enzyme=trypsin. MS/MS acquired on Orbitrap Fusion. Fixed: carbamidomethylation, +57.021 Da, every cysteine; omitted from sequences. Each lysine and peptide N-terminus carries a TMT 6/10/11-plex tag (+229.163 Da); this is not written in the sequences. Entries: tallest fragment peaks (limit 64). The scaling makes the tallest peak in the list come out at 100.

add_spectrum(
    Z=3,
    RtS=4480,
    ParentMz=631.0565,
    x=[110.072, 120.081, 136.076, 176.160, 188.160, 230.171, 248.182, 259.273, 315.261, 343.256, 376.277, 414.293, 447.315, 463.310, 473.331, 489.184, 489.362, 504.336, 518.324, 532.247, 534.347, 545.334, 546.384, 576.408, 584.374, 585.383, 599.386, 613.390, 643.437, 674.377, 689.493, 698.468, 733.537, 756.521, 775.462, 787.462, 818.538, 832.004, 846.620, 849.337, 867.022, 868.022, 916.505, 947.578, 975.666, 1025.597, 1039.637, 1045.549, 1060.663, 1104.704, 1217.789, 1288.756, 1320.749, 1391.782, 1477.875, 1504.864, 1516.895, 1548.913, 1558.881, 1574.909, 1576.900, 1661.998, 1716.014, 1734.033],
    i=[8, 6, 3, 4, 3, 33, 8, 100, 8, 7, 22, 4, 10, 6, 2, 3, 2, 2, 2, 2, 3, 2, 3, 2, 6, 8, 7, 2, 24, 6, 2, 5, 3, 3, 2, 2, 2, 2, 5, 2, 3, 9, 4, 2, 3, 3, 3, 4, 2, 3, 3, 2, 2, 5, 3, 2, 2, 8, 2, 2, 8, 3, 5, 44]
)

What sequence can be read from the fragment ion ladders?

Precursor neutral mass is 1890.148 Da (m/z 631.0565, charge state 3+).

Starting from water plus a proton (19.018), the y series reads from the C-terminus:
y1 376.277: +357.259 = K(+229.16)
y2 733.537: +357.260 = K(+229.16)
y3 846.620: +113.083 = L/I
y4 975.666: +129.046 = E
y5 1104.704: +129.038 = E
y6 1217.789: +113.085 = L/I
y8 1477.875: +260.086 = a gap (could be E + M, in either order)
y9 1548.913: +71.038 = A
Delta mass, final y ion to intact peptide (MH+): 342.24 = L/I with the terminal +229.16

b ions read from the N-terminal end; the starting point is a proton (1.007):
b1 343.256: +342.249 = L/I with the terminal +229.16
b2 414.293: +71.037 = A
b3 545.334: +131.041 = M
b4 674.377: +129.043 = E
b5 787.462: +113.085 = L/I
b6 916.505: +129.043 = E
b7 1045.549: +129.044 = E
Step from the final b ion to the whole peptide (MH+ - H2O): 827.60 = a gap that this step does not resolve

The peptide assignment is IAMEIEELKK, for which the calculated mass is 1890.147 Da. Note that the steps do not separate L from I.

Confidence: confident
Identified fragments: 230.17 [tag ion], 315.26 [a1], 343.26 [b1], 376.28 [y1], 414.29 [b2], 545.33 [b3], 674.38 [b4], 733.54 [y2], 787.46 [b5], 846.62 [y3], 916.51 [b6], 975.67 [y4], 1045.55 [b7], 1104.70 [y5], 1217.79 [y6], 1477.88 [y8], 1548.91 [y9]